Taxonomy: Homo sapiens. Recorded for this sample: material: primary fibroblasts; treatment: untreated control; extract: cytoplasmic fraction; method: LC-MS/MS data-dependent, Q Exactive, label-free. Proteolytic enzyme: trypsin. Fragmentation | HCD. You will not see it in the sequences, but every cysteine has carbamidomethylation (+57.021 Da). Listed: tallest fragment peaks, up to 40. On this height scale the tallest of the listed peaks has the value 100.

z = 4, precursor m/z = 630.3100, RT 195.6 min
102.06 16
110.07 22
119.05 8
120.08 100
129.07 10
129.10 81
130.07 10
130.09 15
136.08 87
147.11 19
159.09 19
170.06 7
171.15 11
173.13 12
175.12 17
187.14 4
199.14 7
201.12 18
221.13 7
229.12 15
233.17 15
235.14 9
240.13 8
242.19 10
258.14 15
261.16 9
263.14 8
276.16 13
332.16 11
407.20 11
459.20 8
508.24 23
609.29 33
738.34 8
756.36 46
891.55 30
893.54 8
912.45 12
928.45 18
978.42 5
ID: IKWGDAGAEYVVESTGVFTTMEK
Confidence in the match: 0.90
Other contenders: none found
Mods: none | Calculated mass: 2517.2097 Da | Precursor mass error: +0.5 ppm | Protein's organism: Homo sapiens | Precursor neutral mass: 2517.211 Da | Order taken from the database: I1-K2, W3-E9, Y10-T15, G16-V17
Assigned peaks: 102.06 immonium E, 120.08 immonium F, 129.07 AG internal, 129.10 y1-H2O, 130.09 y1-NH3, 136.08 immonium Y, 147.11 y1, 159.09 immonium W, 171.15 VV-CO internal, 199.14 VV internal, 201.12 VE-CO internal, 229.12 VE internal, 235.14 YV-CO internal, 242.19 b2, 258.14 y2-H2O, 263.14 YV internal, 276.16 y2, 407.20 y3, 508.24 y4, 609.29 y5, 738.34 y6-H2O, 756.36 y6, 912.45 y8, 928.45 b9